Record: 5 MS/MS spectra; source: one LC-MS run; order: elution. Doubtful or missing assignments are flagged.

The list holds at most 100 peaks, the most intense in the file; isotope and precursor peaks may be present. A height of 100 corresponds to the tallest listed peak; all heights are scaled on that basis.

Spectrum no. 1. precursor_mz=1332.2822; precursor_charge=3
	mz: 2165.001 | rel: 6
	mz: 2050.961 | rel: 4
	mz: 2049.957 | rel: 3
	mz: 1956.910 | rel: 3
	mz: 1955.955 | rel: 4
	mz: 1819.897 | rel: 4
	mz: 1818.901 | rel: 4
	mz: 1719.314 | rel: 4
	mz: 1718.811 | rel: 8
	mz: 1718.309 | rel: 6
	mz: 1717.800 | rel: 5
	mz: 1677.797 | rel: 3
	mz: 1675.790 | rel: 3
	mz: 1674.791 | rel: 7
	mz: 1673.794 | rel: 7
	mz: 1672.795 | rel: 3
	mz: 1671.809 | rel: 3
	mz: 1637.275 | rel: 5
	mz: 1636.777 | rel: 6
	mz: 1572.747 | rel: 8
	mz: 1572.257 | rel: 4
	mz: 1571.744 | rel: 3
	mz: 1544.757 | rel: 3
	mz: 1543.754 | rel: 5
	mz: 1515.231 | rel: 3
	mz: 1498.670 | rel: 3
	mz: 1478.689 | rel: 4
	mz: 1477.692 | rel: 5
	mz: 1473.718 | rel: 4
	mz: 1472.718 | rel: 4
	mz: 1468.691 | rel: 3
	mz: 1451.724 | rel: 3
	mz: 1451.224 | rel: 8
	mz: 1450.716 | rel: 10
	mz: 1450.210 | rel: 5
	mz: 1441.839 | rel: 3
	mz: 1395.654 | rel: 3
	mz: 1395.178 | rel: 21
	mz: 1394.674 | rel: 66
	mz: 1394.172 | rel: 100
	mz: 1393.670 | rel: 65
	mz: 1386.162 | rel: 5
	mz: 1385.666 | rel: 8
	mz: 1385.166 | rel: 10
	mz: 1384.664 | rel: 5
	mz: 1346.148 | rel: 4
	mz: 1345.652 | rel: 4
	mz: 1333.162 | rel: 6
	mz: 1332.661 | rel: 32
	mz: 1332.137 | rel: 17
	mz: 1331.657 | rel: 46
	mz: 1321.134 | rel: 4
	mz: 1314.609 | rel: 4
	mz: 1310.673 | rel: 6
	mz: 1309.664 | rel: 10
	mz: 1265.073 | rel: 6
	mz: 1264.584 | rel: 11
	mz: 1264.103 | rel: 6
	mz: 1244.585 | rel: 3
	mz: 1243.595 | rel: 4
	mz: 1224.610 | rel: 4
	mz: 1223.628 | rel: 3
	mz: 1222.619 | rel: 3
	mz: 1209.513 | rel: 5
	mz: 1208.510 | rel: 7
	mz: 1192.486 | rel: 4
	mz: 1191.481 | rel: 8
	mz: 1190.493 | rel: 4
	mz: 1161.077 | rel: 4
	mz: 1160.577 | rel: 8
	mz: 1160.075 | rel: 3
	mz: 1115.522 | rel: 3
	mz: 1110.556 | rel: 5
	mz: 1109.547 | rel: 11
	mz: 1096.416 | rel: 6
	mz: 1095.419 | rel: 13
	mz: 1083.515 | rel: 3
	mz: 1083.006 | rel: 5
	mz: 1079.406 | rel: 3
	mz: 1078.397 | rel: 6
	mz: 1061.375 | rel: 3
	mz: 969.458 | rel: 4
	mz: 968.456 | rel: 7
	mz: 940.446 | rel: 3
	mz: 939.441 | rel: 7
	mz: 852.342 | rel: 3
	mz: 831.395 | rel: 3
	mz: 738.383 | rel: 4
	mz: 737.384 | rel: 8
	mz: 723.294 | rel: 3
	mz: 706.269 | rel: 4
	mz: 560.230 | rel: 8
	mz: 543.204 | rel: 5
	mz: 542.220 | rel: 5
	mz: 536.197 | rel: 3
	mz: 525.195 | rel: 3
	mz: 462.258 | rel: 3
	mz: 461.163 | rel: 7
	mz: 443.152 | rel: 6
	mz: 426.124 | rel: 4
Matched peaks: b5-H2O at 443.152, b5 at 461.163, y4 at 462.258, int YENE at 536.197, b6-H2O at 542.220, b6-NH3 at 543.204, b6 at 560.230, b7-NH3 at 706.269, b7 at 723.294, y6 at 737.384, y6 iso1 at 738.383, b8 at 852.342, y8 at 939.441, y8 iso1 at 940.446, b10-NH3 at 1078.397, b10-NH3 iso1 at 1079.406, b10 at 1095.419, b10 iso1 at 1096.416, y10 at 1109.547, y10 iso1 at 1110.556, b11-H2O at 1190.493, b11-NH3 at 1191.481, b11-NH3 iso1 at 1192.486, b11 at 1208.510, b11 iso1 at 1209.513, y11 at 1222.619, y11 iso1 at 1223.628, y12 at 1309.664, y12 iso1 at 1310.673, y25-H2O 2+ at 1384.664, y25-NH3 2+ at 1385.166, y25-NH3 2+ iso1 at 1385.666, y25-NH3 2+ iso2 at 1386.162, y25 2+ at 1393.670, y25 2+ iso1 at 1394.172, y25 2+ iso2 at 1394.674, y25 2+ iso3 at 1395.178, y26 2+ at 1450.210, y26 2+ iso1 at 1450.716, y26 2+ iso2 at 1451.224, y26 2+ iso3 at 1451.724, y13 at 1472.718, y13 iso1 at 1473.718, y14 at 1543.754, y14 iso1 at 1544.757, b29 2+ at 1571.744, b29 2+ iso1 at 1572.257, b29 2+ iso2 at 1572.747, y15 at 1671.809, y30 2+ at 1717.800, y30 2+ iso1 at 1718.309, y30 2+ iso2 at 1718.811, y30 2+ iso3 at 1719.314, y16 at 1818.901, y16 iso1 at 1819.897, y17 at 1955.955
Likeliest peptide: SGNSDVYENEIPGGQYTNLHFQAYSLGLSDQFSDIK as its M+1 isotope (99%)
Intensity explained: 66%; Stretches of unproven order: S1-D5, N9-E10, P12-L19, G27-L28, Q31-F32, S33-K36

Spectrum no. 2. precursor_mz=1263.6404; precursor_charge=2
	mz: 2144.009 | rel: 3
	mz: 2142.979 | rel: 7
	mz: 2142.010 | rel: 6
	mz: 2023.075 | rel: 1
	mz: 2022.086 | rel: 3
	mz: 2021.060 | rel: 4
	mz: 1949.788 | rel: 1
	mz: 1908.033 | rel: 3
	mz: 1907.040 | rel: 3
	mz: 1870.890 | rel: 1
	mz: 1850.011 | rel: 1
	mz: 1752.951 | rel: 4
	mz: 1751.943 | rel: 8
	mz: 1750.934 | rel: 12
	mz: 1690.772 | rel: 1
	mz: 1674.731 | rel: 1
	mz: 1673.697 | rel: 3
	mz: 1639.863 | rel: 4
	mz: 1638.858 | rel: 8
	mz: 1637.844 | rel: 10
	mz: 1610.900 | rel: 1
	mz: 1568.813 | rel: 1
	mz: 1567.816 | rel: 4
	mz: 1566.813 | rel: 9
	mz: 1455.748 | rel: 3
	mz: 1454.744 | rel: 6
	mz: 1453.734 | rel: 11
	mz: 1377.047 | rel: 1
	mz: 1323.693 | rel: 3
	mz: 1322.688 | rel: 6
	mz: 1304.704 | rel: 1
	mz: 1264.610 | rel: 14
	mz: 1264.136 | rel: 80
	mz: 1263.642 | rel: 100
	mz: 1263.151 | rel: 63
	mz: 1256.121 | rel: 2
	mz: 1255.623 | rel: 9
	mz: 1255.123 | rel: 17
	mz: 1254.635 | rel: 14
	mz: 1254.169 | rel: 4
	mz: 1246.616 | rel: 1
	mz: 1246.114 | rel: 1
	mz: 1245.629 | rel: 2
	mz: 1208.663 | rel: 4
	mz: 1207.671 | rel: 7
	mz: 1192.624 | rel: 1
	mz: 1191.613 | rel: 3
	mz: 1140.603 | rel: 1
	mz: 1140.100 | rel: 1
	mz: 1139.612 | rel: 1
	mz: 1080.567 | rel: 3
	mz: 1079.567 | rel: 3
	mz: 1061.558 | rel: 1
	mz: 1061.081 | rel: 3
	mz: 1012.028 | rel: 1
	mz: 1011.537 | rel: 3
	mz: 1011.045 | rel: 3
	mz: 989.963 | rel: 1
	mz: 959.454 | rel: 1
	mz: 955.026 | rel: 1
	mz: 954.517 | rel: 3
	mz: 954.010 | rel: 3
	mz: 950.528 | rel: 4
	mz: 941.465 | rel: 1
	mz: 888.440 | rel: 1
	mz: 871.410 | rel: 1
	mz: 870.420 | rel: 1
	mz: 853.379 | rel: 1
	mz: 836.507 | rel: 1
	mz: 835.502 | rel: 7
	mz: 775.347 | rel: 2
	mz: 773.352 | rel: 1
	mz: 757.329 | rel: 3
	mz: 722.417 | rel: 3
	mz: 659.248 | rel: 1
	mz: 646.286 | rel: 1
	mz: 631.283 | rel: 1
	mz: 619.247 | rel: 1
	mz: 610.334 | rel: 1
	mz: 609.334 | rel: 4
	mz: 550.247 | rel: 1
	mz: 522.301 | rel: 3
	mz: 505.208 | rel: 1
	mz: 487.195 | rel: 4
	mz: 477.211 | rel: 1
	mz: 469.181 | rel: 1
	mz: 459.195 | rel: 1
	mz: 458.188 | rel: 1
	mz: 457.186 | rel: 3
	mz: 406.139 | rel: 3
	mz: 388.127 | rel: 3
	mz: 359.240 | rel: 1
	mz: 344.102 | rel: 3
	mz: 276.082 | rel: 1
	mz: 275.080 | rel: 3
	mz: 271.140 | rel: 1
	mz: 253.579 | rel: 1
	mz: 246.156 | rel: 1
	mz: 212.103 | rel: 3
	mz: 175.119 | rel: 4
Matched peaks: y1 at 175.119, y2 at 246.156, int VNG at 271.140, y3 at 359.240, b4-H2O at 388.127, b4 at 406.139, a5 at 477.211, b5-H2O at 487.195, b5 at 505.208, y4 at 522.301, y5 at 609.334, y5 iso1 at 610.334, b6 at 619.247, b7-NH3 at 659.248, y6 at 722.417, b8-H2O at 757.329, b8 at 775.347, y7 at 835.502, y7 iso1 at 836.507, b9-H2O at 870.420, b9-NH3 at 871.410, b9 at 888.440, b10-H2O at 941.465, y8 at 950.528, y17 2+ at 954.010, y17 2+ iso1 at 954.517, y17 2+ iso2 at 955.026, b10 at 959.454, y18 2+ at 1011.045, y9-H2O at 1061.558, y9 at 1079.567, y9 iso1 at 1080.567, y21 2+ at 1139.612, y10 at 1207.671, precursor-NH3 2+ at 1254.635, y11-H2O at 1304.704, y11 at 1322.688, y11 iso1 at 1323.693, y12 at 1453.734, y12 iso1 at 1454.744, y12 iso2 at 1455.748, y13 at 1566.813, y13 iso1 at 1567.816, y13 iso2 at 1568.813, y14 at 1637.844, y14 iso1 at 1638.858, y14 iso2 at 1639.863, b16 at 1690.772, y15 at 1750.934, y15 iso1 at 1751.943, y15 iso2 at 1752.951, y16 at 1850.011, y17 at 1907.040, y17 iso1 at 1908.033, y18 at 2021.060
Likeliest peptide: C[+57.0215]SGTVNGVLALMDKEDLLSYIAR as its M+1 isotope (99%)
Intensity explained: 35%; Stretches of unproven order: C1-S2, G3-T4

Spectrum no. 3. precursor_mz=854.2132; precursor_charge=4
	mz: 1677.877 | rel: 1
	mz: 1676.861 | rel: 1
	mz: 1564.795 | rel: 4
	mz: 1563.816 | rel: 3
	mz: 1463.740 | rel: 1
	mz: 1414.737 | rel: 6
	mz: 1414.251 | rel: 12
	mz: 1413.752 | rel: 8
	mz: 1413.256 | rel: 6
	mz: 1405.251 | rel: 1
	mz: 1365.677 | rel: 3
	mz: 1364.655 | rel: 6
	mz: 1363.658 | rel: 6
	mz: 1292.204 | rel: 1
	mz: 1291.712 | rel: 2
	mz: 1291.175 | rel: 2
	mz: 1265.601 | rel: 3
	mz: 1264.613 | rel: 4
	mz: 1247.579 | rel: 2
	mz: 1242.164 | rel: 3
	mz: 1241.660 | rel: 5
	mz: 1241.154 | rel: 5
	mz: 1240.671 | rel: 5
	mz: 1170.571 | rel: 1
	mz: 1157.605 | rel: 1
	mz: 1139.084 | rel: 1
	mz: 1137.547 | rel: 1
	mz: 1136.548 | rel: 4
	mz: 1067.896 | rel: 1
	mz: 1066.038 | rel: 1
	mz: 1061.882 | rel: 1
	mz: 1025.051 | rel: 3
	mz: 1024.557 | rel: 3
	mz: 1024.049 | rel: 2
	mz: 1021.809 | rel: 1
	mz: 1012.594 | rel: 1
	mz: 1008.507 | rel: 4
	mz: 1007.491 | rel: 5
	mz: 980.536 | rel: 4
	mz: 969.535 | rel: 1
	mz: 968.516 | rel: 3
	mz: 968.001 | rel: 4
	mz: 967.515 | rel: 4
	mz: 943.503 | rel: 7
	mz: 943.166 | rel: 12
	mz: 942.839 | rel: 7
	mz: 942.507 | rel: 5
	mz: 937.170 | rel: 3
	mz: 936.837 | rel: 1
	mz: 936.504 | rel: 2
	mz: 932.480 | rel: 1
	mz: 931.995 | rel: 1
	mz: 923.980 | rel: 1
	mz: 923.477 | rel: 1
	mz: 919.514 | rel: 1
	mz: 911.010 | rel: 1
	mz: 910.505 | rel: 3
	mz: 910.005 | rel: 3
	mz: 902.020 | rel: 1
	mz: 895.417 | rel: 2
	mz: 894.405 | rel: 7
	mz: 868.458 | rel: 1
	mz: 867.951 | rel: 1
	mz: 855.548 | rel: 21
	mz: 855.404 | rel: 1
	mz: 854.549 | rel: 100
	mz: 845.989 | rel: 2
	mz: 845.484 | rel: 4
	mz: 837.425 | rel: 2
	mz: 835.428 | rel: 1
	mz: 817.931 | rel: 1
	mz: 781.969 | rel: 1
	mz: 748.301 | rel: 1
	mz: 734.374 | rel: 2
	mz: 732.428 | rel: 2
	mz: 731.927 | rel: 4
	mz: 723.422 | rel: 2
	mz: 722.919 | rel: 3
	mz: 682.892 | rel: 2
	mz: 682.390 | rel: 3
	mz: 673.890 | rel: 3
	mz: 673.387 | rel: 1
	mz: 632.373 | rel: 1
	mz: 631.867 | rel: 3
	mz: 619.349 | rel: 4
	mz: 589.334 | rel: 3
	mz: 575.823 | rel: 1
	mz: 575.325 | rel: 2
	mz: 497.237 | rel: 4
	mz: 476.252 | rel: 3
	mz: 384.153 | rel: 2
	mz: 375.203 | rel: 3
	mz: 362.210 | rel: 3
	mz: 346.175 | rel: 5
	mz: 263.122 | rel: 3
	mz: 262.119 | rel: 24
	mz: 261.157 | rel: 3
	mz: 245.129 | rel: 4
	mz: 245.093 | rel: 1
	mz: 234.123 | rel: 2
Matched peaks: int PFT at 346.175, b3 at 362.210, int LFN at 375.203, b4 at 476.252, b5 at 589.334, y5 at 619.349, y6 at 734.374, y7 at 894.405, y24 3+ at 942.507, y24 3+ iso1 at 942.839, y24 3+ iso2 at 943.166, y24 3+ iso3 at 943.503, y8 at 1007.491, y9 at 1136.548, y9 iso1 at 1137.547, y21 2+ at 1240.671, y10-NH3 at 1247.579, y10 at 1264.613, y22 2+ at 1291.175, y11 at 1363.658, y11 iso1 at 1364.655, y24 2+ at 1413.256, y24 2+ iso1 at 1413.752, y24 2+ iso2 at 1414.251, b25 2+ at 1463.740, y14 at 1676.861, y14 iso1 at 1677.877
Likeliest peptide: TLFNIPFTPKVTLAH[+57.0215]LTVVQELC[+57.0215]DMDLLK (40%) or TLFNIPFTPK[+57.0215]VTLAHLTVVQELC[+57.0215]DMDLLK (30%) or other (30%)

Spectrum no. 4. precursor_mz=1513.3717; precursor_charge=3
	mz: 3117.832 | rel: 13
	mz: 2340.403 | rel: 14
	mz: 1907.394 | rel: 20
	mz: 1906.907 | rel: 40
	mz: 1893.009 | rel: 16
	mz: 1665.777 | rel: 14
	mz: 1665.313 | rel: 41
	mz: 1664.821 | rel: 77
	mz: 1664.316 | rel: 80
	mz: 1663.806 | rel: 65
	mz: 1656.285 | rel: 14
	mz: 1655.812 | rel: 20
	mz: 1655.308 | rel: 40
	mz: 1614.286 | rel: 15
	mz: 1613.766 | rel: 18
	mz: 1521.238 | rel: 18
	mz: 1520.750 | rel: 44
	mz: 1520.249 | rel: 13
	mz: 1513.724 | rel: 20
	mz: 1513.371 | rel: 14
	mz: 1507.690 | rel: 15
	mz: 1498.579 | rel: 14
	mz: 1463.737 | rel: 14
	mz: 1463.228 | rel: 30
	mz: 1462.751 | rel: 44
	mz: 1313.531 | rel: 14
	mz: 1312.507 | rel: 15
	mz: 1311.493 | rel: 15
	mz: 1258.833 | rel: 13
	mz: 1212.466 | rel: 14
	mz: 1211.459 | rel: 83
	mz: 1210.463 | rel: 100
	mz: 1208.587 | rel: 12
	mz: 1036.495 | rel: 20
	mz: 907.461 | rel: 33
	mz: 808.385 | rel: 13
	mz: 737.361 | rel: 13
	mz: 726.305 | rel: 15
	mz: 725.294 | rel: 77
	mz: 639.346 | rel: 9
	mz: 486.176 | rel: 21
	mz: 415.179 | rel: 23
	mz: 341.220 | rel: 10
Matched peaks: b3 at 341.220, int PWM at 415.179, int PC[+57.0215]NN at 486.176, y5 at 725.294, b7 at 737.361, b8 at 808.385, b9 at 907.461, b10 at 1036.495, b12 at 1208.587, y9 at 1210.463, y9 iso1 at 1211.459, y9 iso2 at 1212.466, y10 at 1311.493, y10 iso1 at 1312.507, b26 2+ at 1462.751, b27 2+ at 1520.249, b27 2+ iso1 at 1520.750, b29-NH3 2+ at 1655.308, b29-NH3 2+ iso1 at 1655.812, b29 2+ at 1663.806, b29 2+ iso1 at 1664.316, b29 2+ iso2 at 1664.821, b29 2+ iso3 at 1665.313
Likeliest peptide: NIIHGSDAVETAKEEIALWFKDDELVDWTPC[+57.0215]NNPWMYE as its M+2 isotope (90%)
Intensity explained: 72%; Stretches of unproven order: N1-I3, H4-D7, T11-A12, K13-V26, P30-N33, P34-E38

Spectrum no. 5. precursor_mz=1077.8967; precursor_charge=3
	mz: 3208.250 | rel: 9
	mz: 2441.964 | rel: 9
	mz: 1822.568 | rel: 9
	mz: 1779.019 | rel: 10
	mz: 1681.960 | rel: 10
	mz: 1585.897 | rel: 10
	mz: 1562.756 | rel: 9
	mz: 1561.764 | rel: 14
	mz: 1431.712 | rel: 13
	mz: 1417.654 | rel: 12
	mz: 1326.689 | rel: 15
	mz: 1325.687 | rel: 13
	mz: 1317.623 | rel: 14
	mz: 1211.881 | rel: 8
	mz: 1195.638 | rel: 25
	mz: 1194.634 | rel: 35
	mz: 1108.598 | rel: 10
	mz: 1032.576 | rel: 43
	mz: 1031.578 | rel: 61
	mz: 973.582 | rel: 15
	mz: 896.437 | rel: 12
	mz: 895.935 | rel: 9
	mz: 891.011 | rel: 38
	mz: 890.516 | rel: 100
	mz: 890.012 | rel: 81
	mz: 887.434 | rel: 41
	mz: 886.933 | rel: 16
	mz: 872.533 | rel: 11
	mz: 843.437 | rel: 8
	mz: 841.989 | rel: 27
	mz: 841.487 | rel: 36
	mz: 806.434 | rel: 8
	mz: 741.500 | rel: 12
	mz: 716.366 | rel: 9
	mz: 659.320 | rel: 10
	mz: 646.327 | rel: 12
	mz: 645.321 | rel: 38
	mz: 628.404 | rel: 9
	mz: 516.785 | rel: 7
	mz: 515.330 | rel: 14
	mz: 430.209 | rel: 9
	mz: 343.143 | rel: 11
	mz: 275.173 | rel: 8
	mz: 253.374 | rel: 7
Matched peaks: y4 at 515.330, y5 at 628.404, y6 at 741.500, y16 2+ at 841.487, y16 2+ iso1 at 841.989, y7 at 872.533, y17 2+ at 890.012, y17 2+ iso1 at 890.516, y17 2+ iso2 at 891.011, y8 at 973.582, y16 at 1681.960, y17 at 1779.019
Likeliest peptide: ALASDVGDLNMYTTPPPSSGAVITMILNILR as its M+1 isotope (55%) or ALASDVGDLN[+0.9840]MYTTPPPSSGAVITMILNILR (5%) or other (40%)

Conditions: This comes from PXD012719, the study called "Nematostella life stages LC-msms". The sample comes from Nematostella vectensis. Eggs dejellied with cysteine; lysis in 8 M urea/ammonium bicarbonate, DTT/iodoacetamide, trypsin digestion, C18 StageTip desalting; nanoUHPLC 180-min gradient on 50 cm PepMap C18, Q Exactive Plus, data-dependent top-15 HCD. Digested with trypsin. Fragmentation type: HCD.